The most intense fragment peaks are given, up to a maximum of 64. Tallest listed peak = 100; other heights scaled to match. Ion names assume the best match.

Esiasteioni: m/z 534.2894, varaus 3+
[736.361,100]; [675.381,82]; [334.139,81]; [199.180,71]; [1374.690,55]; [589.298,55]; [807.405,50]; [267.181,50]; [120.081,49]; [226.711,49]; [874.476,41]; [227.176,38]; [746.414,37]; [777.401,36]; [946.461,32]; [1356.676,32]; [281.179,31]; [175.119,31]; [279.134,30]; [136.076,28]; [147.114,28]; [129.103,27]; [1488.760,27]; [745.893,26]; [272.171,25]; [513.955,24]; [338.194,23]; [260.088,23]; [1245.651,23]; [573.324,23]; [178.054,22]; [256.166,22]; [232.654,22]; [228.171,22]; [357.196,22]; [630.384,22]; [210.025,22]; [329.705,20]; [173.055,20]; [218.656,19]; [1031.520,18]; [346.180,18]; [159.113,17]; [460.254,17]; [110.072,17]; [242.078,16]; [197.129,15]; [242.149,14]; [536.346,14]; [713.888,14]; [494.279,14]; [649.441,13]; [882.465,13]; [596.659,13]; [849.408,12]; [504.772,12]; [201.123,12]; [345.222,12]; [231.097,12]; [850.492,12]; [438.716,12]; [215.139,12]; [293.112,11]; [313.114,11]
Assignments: 175.119 = y1, 199.180 = a2, 227.176 = b2, 338.194 = y6++, 460.254 = y4-NH3, 494.279 = y9++, 675.381 = y6, 746.414 = y7, 874.476 = y8, 1245.651 = y11, 1356.676 = y12-H2O, 1374.690 = y12
Candidates:
#1 LLEEEIQAPTSSKR - high
Modified residues: none
Monoisotopic mass: 1599.8468 Da
Matched intensity: 26%
Backbone bonds with an ion: 7 of 13
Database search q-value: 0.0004

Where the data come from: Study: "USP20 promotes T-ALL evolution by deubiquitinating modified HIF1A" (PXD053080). The sample was obtained from Homo sapiens. Sample details: material: cell lysate immunoprecipitate; genotype: USP20-Flag overexpression; treatment: control IgG pull-down. Digestion: trypsin. What were the spectra measured on? Orbitrap Exploris 480. The software merged each recognised isotope cluster into one peak at charge 1.